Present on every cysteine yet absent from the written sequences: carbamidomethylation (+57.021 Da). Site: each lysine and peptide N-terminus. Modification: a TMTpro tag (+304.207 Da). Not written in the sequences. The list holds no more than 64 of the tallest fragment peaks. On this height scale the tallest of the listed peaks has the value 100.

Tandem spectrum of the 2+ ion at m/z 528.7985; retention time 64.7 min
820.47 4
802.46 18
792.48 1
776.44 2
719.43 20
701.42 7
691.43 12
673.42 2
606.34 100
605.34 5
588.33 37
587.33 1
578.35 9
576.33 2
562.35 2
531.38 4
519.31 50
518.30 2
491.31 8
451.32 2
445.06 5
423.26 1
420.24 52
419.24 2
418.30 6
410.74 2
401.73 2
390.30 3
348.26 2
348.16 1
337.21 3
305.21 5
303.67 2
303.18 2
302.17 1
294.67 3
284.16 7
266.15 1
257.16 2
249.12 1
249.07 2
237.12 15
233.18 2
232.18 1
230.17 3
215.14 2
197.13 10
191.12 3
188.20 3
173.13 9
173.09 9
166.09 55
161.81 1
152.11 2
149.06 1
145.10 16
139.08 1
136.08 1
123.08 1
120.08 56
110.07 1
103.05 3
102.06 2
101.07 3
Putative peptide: DVSLTAF
Posterior probability: 0.99
PTMs: only the fixed ones | Elemental formula: C42[13C]7H78N8[15N]2O15 | Mass error: +0.1 ppm | Explained intensity: 83% | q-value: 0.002 | Protein: Complement C3 (C3, Q2UVX4) | Residues: 1139-1145 | Peptide ends: one end was not made by the enzyme | Order not fixed by the main ion series: none
Peak annotations: 120.08 imm. F, 145.10 int. TA-CO, 166.09 y1, 173.09 int. TA, 197.13 int. LT-H2O, 215.14 int. LT, 237.12 y2, 284.16 int. SLT-H2O, 302.17 int. SLT, 305.21 cleaved tag, 420.24 b1, 491.31 a2, 519.31 b2, 578.35 a3, 588.33 b3-H2O, 606.34 b3, 691.43 a4, 701.42 b4-H2O, 719.43 b4, 792.48 a5, 802.46 b5-H2O, 820.47 b5

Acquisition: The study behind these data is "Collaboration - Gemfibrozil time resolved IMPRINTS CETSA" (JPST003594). Sampled organism(s): Homo sapiens. Conditions of this sample: strain: PC3; fraction: 7. Peptides were produced with trypsin as the protease. Peptides were fragmented with HCD and the spectra were recorded on Q Exactive.